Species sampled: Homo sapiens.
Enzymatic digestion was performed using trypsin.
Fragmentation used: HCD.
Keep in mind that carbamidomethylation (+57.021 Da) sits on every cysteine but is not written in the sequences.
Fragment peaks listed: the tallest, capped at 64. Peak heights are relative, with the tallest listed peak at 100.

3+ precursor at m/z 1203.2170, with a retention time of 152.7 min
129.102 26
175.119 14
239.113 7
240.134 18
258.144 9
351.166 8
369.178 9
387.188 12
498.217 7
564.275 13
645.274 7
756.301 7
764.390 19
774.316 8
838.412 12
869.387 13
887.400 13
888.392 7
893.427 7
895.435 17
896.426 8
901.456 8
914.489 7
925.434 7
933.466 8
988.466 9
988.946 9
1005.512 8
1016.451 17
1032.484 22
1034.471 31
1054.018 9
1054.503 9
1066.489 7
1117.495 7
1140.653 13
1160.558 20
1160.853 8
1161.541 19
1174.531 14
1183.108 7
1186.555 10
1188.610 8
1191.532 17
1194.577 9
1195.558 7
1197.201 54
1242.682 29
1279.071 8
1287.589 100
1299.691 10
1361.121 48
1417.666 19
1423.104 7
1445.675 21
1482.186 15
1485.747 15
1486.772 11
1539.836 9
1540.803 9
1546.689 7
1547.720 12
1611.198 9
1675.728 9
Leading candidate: EKEEEELFPESERPEMLSEQEHMSISGSSAR, firm, 99%
Mods: none
Calculated mass: 3606.6090 Da
Share of listed intensity explained: 61%
Protein's organism: Homo sapiens
Neutral mass: 3606.629 Da
Peaks accounted for: 175.119 y1 | 240.134 b2-H2O | 258.144 b2 | 369.178 b3-H2O | 387.188 b3 | 498.217 b4-H2O | 564.275 y6 | 645.274 b5 | 756.301 b6-H2O | 764.390 y8 | 774.316 b6 | 869.387 b7-H2O | 887.400 b7 | 895.435 y9 | 988.466 y18^2 | 1016.451 b8-H2O | 1032.484 y10 | 1034.471 b8 | 1066.489 y19^2 | 1117.495 y29^3 | 1161.541 y11 | 1174.531 y21^2 | 1197.201 prec-H2O^3 | 1279.071 y23-NH3^2 | 1287.589 y23^2 | 1361.121 y24^2 | 1417.666 y25^2 | 1482.186 y26^2 | 1546.689 y27^2 | 1611.198 y28^2 | 1675.728 y29^2